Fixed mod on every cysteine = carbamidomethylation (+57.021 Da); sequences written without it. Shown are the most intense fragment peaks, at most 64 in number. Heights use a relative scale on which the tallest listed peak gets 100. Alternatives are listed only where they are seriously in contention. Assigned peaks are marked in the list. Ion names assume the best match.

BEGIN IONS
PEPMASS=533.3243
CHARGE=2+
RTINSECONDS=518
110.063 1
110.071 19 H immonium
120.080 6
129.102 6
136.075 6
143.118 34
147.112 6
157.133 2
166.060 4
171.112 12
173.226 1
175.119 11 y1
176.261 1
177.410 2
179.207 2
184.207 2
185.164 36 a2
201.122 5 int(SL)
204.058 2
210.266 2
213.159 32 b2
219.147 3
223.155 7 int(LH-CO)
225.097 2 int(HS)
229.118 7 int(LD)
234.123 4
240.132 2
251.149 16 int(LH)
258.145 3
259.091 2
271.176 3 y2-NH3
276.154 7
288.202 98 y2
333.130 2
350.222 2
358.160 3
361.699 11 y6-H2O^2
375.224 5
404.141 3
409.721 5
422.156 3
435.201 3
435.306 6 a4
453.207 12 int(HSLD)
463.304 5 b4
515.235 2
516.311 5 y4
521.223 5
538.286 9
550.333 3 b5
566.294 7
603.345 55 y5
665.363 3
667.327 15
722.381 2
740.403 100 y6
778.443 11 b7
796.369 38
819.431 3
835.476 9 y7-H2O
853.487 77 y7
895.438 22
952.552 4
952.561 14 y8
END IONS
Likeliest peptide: IVLHSLDLR
Conf.: 0.99
Precursor error: -0.2 ppm
Explained intensity: 69%
Bonds covered: 7 of 8
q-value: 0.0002
Neutral mass: 1064.634 Da
Stretches of unproven order: L6-D7

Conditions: Protease for the digest: trypsin. Instrument | Orbitrap Fusion Lumos.